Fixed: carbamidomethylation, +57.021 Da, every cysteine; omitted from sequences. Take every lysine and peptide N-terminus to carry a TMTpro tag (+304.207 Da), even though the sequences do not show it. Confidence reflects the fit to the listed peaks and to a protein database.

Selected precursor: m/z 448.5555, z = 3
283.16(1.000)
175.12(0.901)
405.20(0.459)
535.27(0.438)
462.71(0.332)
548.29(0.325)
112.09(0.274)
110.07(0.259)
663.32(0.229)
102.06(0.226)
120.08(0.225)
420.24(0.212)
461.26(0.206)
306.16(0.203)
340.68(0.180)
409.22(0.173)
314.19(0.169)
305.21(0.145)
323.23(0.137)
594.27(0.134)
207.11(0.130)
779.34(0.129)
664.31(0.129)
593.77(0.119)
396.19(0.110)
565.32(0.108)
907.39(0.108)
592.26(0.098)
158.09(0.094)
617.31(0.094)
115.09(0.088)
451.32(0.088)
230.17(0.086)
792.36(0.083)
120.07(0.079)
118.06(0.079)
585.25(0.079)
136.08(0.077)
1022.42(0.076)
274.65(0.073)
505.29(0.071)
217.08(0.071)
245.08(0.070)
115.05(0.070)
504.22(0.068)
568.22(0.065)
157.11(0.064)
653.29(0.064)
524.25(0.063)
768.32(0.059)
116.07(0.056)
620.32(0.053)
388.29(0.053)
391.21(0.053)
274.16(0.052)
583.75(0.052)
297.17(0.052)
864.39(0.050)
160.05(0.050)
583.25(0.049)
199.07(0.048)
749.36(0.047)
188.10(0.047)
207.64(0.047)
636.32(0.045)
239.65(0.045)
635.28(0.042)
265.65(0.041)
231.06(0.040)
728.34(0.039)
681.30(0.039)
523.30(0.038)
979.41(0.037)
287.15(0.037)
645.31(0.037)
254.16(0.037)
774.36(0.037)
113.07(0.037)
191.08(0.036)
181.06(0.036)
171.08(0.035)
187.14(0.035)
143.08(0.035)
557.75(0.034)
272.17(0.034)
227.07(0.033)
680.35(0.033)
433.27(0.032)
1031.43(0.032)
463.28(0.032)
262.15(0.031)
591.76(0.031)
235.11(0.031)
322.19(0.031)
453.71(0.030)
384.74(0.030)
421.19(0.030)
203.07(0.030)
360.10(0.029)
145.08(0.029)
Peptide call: DDEDSFRR, probability 99%
Modified residues: only the fixed ones; Molecular formula: C49[13C]7H87N15[15N]2O21; Precursor error: +0.6 ppm; Explained intensity: 64%; Source protein: 5'-3' exoribonuclease 2 (XRN2, Q9H0D6); Residues: 409-416; Organism: Homo sapiens
Explained peaks:
* 175.12 = y1
* 239.65 = y3²⁺
* 565.32 = y4
* 283.16 = y4²⁺
* 680.35 = y5
* 340.68 = y5²⁺
* 405.20 = y6²⁺
* 462.71 = y7²⁺
* 420.24 = b1
* 535.27 = b2
* 664.31 = b3
* 779.34 = b4
* 157.11 = y1-H2O
* 158.09 = y1-NH3
* 314.19 = y2-NH3
* 461.26 = y3-NH3
* 548.29 = y4-NH3
* 274.16 = y4-H2O²⁺
* 274.65 = y4-NH3²⁺
* 663.32 = y5-NH3
* 792.36 = y6-NH3
* 396.19 = y6-H2O²⁺
* 907.39 = y7-NH3
* 453.71 = y7-H2O²⁺
* 636.32 = a3
* 203.07 = int. DS
* 207.11 = int. SF-CO
* 217.08 = int. DE-CO
* 227.07 = int. DE-H2O
* 235.11 = int. SF
* 245.08 = int. DE
* 360.10 = int. DED
* 391.21 = int. SFR
* 102.06 = Imm-E
* 112.09 = Imm-R-NH3
* 120.08 = Imm-F
* 305.21 = intact tag

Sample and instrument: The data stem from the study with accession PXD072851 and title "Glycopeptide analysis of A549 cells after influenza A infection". Proteins were proteolysed with trypsin. Fragmentation was done with HCD.